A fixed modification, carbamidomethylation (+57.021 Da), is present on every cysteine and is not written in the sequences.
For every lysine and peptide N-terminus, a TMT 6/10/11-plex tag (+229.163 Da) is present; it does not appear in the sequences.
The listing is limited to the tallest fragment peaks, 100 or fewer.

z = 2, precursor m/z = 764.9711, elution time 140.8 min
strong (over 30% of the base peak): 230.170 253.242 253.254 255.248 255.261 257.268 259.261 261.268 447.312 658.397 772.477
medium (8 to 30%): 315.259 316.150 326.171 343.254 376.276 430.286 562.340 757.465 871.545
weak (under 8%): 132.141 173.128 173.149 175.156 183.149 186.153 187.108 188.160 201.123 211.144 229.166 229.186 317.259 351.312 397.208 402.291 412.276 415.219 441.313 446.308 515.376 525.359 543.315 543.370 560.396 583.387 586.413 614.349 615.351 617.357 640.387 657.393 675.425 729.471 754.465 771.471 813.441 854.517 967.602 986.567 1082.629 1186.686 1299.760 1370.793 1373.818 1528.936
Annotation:
230.170,tag ion
315.259,a1
316.150,internal SLD
326.171,internal PLD
343.254,b1
376.276,y1
397.208,internal PLDA
402.291,a2
412.276,b2-H2O
415.219,internal SLDV
430.286,b2
447.312,y2
515.376,a3
525.359,b3-H2O
543.370,b3
562.340,y3
640.387,b4-H2O
658.397,b4
675.425,y4
729.471,a5
754.465,y5-H2O
757.465,b5
772.477,y5
854.517,b6
871.545,y6
967.602,b7
986.567,y7
1082.629,b8
1186.686,y9
1528.936,parent
Peptide matches:
  LSLDVPLDAK (prob. 99%)
Molecular formula: C64[13C]8H123N13[15N]2O20
Bond coverage: 9 of 9
Measured neutral mass: 1527.928 Da
Residues the ladder does not order: none

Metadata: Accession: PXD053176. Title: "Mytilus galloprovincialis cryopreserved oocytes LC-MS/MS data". Material from Mytilus galloprovincialis was analysed. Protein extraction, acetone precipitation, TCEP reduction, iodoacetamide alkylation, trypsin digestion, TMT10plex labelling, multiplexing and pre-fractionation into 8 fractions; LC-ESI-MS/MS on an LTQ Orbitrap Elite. The sample: material: oocytes; multiplexed conditions: seawater control, DMSO 1.5 M, ethylene glycol 1.5 M, each cryoprotectant with flash freezing or monitored slow freezing; fraction: 5. Digestion of the proteins employed trypsin. The data come from LTQ Orbitrap Elite.